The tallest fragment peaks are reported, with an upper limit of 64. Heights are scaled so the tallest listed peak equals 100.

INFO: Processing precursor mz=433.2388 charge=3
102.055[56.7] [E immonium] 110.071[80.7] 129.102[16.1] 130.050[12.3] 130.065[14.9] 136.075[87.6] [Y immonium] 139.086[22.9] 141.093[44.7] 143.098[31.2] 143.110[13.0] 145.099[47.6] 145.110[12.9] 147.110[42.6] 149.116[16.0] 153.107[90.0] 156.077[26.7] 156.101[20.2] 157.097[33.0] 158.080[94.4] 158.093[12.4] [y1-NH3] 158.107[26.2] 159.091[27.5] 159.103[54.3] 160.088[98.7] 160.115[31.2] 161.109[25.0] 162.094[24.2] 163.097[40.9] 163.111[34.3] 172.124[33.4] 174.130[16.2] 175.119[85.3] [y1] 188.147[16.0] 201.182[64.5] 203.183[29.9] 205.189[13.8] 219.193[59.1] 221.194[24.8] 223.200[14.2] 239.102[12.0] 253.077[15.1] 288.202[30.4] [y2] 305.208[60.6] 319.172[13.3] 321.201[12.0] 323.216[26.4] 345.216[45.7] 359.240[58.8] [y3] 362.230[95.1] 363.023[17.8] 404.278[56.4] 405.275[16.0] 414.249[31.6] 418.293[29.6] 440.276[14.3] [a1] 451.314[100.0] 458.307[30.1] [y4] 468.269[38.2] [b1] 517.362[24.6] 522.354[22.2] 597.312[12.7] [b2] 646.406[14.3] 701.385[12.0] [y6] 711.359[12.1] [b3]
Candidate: (itraq8)-YENEVALR
Conf.: high
Elemental formula: C50[13C]7H92N15[15N]O18
Explained intensity: 20%
Bond coverage: 7 of 7
From protein: Keratin, type I cytoskeletal 10 (KRT10, P13645)
Residues: 238-245
Protein's organism: Homo sapiens
Precursor neutral mass: 1296.695 Da
Order not shown by the fragments: none

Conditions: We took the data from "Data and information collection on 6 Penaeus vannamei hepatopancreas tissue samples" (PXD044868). The sample was obtained from Penaeus vannamei. Experimental condition: material: hepatopancreas; treatment: white spot syndrome virus infection; time: 12 h post infection. The digesting enzyme was trypsin. Data acquired on Q Exactive HF.